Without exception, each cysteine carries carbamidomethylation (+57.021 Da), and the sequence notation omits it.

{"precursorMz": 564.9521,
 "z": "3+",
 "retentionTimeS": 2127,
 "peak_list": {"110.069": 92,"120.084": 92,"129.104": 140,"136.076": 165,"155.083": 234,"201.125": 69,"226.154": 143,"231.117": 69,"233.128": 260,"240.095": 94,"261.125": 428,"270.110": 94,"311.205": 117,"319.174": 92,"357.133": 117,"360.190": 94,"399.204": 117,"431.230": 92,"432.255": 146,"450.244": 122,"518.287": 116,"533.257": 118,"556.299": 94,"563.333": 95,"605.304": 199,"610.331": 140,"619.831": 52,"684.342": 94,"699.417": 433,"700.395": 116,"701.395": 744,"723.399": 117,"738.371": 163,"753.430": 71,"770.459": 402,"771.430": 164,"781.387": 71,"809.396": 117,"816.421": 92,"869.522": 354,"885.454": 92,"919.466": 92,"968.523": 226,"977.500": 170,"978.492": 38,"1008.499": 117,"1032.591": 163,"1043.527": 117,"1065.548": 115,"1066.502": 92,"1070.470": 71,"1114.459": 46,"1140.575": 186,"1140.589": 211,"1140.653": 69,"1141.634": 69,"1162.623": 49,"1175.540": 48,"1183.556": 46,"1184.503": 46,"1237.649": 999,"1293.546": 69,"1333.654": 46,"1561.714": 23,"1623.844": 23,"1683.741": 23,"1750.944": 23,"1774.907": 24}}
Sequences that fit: {"DSPGVPPSANAHQLFR": "90%"}
Mods: none; Chemical formula: C74H113N23O23; Calculated mass: 1691.8380 Da; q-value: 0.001
Fragment ions:
ion	m/z
y4+	563.333
y5+	700.395
y6+	771.430
y7+	885.454
y9+	1043.527
y10+	1140.589
y11+	1237.649
y11-H2O++	610.331
imm. H	110.069
imm. F	120.084

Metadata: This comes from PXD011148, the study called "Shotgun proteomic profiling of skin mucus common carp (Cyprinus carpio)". Sampled organism(s): Cyprinus carpio. Sample details: material: skin mucus; treatment: non-exposed control; group: non-exposed control. Digest: trypsin. Tandem mass spectra were obtained on TripleTOF 5600.